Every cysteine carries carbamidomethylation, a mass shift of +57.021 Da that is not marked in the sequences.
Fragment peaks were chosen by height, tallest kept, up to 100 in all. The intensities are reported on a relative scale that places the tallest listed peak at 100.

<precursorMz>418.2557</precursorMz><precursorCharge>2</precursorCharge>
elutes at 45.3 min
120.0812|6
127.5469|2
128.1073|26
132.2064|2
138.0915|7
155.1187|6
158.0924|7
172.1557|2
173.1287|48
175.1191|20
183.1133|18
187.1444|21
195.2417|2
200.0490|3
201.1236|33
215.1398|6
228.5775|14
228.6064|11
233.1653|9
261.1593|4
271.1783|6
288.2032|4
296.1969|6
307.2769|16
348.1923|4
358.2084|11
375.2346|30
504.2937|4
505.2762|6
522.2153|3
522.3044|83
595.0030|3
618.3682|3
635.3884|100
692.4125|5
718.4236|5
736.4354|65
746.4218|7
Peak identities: 175.12 y1+ +R | 288.20 y2+ +L | 375.23 y3+ +S | 522.30 y4+ +F | 635.39 y5+ +L | 736.44 y6+ +T | 201.12 b2+ +VT | 158.09 y1-NH3+ | 271.18 y2-NH3+ | 358.21 y3-NH3+ | 504.29 y4-H2O+ | 505.28 y4-NH3+ | 718.42 y6-H2O+ | 183.11 b2-H2O+ | 296.20 b3-H2O+ | 173.13 a2+ | 187.14 internal TL-CO | 215.14 internal TL | 233.17 internal LF-CO | 261.16 internal LF | 348.19 internal LFS | 120.08 Imm-F
Top candidate: VTLFSLR (99%)
Mods: none
Calculated monoisotopic mass: 834.4963 Da
Intensity explained: 82%
Cleavages seen: 6 of 6
Order not shown by the fragments: none

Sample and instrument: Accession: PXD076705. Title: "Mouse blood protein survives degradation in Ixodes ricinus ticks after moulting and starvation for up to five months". The material is from Ixodes ricinus. Digestion enzyme: trypsin. The spectra come from Q Exactive HF, and fragmentation was by HCD.